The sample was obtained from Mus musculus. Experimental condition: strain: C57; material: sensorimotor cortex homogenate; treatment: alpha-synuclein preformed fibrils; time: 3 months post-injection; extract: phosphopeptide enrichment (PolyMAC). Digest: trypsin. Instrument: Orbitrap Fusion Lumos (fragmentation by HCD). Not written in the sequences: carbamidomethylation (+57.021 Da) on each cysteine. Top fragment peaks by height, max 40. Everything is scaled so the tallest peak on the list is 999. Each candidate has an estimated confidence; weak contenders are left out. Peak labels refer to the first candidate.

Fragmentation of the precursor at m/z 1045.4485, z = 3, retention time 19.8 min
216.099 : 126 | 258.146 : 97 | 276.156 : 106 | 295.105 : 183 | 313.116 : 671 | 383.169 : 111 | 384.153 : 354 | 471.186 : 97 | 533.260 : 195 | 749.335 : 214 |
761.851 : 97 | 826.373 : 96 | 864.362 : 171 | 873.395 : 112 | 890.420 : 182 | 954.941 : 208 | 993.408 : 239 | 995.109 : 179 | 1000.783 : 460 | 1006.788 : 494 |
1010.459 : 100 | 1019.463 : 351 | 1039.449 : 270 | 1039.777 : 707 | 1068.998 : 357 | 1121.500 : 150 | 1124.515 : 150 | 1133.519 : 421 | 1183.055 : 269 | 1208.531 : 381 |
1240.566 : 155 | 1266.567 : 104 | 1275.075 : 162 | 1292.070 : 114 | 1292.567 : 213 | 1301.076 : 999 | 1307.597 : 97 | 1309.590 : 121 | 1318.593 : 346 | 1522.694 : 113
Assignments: 276.156: y2 +EK, 533.260: y4 +QE, 749.335: y6 +TD, 864.362: y7 +D, 993.408: y8 +E, 1121.500: y9 +K, 1208.531: y10 +S, 1307.597: y11 +V, 1522.694: y13 +TN, 761.851: y13++, 826.373: y14++ +E, 890.420: y15++ +K, 954.941: y16++ +E, 1019.463: y17++ +E, 1068.998: y18++ +V, 1133.519: y19++ +E, 1183.055: y20++ +V, 1240.566: y21++ +D, 216.099: b2 +QS, 258.146: y2-H2O, 1010.459: y17-H2O++, 1124.515: y19-H2O++, 1275.075: y22-H3PO4++, 1318.593: y23-H3PO4++, 313.116: b3-NH3, 383.169: b4-H2O, 384.153: b4-NH3, 471.186: b5-NH3, 1039.449: precursor-H2O+++, 1039.777: precursor-NH3+++
Ranking:
1) QSNASS[Phospho]DVEVEEKETNVSKEDTDQEEK (strong)
Modified residues: phosphorylation on S6 | Formula: C121H197N34O61P | Monoisotopic mass: 3133.3096 Da | Matched intensity: 70% | Cleavages seen: 18 of 26 | Precursor neutral mass: 3133.324 Da